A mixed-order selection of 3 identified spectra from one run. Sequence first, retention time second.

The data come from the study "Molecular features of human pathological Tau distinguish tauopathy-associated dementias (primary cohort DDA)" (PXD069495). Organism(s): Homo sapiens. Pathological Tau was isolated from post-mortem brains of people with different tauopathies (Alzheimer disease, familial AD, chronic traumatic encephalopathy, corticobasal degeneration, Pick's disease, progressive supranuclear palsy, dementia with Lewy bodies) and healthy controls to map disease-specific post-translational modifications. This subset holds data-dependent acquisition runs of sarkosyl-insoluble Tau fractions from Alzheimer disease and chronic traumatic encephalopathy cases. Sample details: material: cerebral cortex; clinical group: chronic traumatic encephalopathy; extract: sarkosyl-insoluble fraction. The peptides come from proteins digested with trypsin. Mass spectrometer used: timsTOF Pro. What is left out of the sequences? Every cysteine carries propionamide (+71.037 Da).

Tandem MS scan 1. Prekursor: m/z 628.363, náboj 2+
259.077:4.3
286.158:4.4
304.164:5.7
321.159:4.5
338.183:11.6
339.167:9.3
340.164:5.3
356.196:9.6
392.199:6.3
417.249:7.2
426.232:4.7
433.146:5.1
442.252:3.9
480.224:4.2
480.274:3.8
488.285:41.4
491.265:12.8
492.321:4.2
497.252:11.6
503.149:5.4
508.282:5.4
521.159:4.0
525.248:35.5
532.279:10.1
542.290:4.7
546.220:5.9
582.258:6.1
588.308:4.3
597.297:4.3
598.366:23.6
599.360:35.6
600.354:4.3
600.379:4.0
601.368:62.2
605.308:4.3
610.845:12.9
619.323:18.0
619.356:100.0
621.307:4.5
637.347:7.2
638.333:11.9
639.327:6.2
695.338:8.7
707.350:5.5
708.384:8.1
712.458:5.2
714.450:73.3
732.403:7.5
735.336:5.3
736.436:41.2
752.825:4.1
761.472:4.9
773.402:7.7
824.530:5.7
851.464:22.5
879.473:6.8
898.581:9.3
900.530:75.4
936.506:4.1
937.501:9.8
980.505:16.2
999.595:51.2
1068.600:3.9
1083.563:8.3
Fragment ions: 304.164: y2, 417.249: y3, 488.285: y4, 601.368: y5, 714.450: y6, 900.530: y7, 999.595: y8, 356.196: b3, 442.252: y7-NH3^2, 338.183: b3-H2O, 339.167: b3-NH3, 525.248: b4-NH3, 637.347: b5-H2O, 638.333: b5-NH3, 619.356: parent-H2O^2, 286.158: internal VW
Suggested sequence: QQVWLLALER - 99%
RT: 78.3 min

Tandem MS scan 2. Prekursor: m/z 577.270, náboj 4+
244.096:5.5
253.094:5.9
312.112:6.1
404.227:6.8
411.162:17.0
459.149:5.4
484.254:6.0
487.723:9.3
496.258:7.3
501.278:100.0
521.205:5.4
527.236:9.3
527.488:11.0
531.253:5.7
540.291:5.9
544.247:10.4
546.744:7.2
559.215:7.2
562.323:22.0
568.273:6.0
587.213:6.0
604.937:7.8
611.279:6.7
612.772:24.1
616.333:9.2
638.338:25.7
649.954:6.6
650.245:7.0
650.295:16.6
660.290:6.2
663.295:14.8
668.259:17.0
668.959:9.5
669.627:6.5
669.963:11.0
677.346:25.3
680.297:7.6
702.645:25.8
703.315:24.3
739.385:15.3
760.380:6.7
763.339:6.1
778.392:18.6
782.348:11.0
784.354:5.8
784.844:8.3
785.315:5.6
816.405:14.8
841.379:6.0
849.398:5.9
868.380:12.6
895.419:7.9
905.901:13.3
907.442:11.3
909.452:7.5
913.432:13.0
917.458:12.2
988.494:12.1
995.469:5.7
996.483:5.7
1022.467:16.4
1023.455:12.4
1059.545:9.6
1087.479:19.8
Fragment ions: 404.227: y3, 501.278: y4, 638.338: y5, 739.385: y6, 913.432: y7, 1087.479: y8, 544.247: y8^2, 612.772: y9^2, 663.295: y10^2, 784.354: y12^2, 905.901: y14^2, 649.954: y15^3, 668.959: y16^3, 702.645: y17^3, 527.236: y17^4, 611.279: b6, 868.380: b8, 484.254: y4-NH3, 895.419: y7-H2O, 253.094: internal HD, 312.112: internal HC, 411.162: internal TGHD, 527.488: y17^4 M+1
Suggested sequence: SLTGHDQELTHCCTHPTQR - 99%
RT: 19.7 min

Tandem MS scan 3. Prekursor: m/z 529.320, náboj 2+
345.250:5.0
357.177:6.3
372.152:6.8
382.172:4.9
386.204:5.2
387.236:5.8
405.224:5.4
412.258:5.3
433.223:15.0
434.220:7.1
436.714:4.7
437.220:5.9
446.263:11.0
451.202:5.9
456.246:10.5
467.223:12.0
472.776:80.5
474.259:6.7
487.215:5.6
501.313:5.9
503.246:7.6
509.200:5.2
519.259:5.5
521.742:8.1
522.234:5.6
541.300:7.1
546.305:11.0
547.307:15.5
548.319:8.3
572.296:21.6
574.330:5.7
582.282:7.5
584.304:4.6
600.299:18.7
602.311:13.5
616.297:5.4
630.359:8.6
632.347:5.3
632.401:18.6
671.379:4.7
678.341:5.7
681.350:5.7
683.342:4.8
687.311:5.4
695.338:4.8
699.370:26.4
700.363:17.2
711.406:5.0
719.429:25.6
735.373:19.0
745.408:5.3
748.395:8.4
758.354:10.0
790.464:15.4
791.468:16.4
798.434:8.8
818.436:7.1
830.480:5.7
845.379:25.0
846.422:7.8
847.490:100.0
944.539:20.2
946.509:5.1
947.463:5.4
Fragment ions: 345.250: y3, 632.401: y6, 719.429: y7, 790.464: y8, 847.490: y9, 944.539: y10, 472.776: y10^2, 600.299: b7, 582.282: b7-H2O, 487.215: internal PGASSS
Suggested sequence: LPGASSSLVVK - 99%
RT: 39.1 min